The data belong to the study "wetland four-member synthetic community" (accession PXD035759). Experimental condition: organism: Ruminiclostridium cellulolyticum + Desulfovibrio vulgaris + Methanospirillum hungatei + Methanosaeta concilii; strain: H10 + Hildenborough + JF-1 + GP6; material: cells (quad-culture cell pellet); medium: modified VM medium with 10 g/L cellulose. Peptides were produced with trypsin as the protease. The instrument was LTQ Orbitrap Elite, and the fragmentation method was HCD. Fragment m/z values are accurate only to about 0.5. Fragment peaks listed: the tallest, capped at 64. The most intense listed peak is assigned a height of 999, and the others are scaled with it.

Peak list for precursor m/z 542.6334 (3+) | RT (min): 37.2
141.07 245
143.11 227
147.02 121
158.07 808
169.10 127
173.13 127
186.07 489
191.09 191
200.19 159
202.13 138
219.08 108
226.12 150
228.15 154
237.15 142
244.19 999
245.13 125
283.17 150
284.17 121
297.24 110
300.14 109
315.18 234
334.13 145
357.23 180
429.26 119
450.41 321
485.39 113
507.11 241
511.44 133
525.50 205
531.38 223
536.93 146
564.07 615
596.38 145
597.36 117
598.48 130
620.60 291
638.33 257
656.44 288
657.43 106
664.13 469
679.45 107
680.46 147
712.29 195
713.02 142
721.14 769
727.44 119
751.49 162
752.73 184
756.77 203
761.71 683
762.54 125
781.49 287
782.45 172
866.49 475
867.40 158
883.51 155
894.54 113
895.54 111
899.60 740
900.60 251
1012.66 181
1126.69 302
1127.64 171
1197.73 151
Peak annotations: 147.02 [y1], 244.19 [y2], 357.23 [y3], 485.39 [y4], 598.48 [y5], 899.60 [y8], 1012.66 [y9], 507.11 [y9(2+)], 1126.69 [y10], 564.07 [y10(2+)], 620.60 [y11(2+)], 664.13 [y12(2+)], 721.14 [y13(2+)], 756.77 [y14(2+)], 186.07 [b2], 300.14 [b3], 169.10 [b2-NH3], 283.17 [b3-NH3], 596.38 [b6-H2O], 158.07 [a2], 450.41 [y8(2+) or b9(2+)], 727.44 [b7 or y6], 536.93 [precursor-H2O(3+)], 900.60 [y8 iso1], 1127.64 [y10 iso1]
Suggested sequence: NANSINIGDELKIPK - 99%
Mods: none
Molecular formula: C70H120N20O24
Explained intensity: 53%
Bonds covered: 12 of 14
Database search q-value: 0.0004
Protein match: Protein serine/threonine phosphatase (Ccel_1338, B8I194)
Location: 458-472
Protein's organism: Ruminiclostridium cellulolyticum